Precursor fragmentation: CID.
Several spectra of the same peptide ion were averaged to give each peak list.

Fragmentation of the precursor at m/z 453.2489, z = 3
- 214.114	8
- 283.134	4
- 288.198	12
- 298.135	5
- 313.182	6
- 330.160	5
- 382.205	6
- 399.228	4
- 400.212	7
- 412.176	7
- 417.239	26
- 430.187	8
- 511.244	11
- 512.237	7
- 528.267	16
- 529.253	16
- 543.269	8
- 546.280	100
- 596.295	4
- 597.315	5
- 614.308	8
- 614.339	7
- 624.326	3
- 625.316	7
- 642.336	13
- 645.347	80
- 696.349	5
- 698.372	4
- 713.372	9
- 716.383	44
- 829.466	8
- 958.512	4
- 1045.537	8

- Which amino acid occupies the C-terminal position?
  R, that is, arginine.

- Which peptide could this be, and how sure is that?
  1) VNVSELAVEELR [99%]

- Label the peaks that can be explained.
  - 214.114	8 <b2>
- 283.134	4 <?>
- 288.198	12 <y2>
- 298.135	5 <?>
- 313.182	6 <b3>
- 330.160	5 <int. SEL>
- 382.205	6 <b4-H2O>
- 399.228	4 <y3-H2O>
- 400.212	7 <b4>
- 412.176	7 <?>
- 417.239	26 <y3>
- 430.187	8 <int. NVSE>
- 511.244	11 <b5-H2O>
- 512.237	7 <?>
- 528.267	16 <y4-H2O>
- 529.253	16 <b5>
- 543.269	8 <?>
- 546.280	100 <y4>
- 596.295	4 <?>
- 597.315	5 <?>
- 614.308	8 <?>
- 614.339	7 <a6>
- 624.326	3 <b6-H2O>
- 625.316	7 <b6-NH3>
- 642.336	13 <b6>
- 645.347	80 <y5>
- 696.349	5 <b7-NH3>
- 698.372	4 <y6-H2O>
- 713.372	9 <b7>
- 716.383	44 <y6>
- 829.466	8 <y7>
- 958.512	4 <y8>
- 1045.537	8 <y9>

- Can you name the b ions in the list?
  b2, b3, b4, b5, b6 and b7.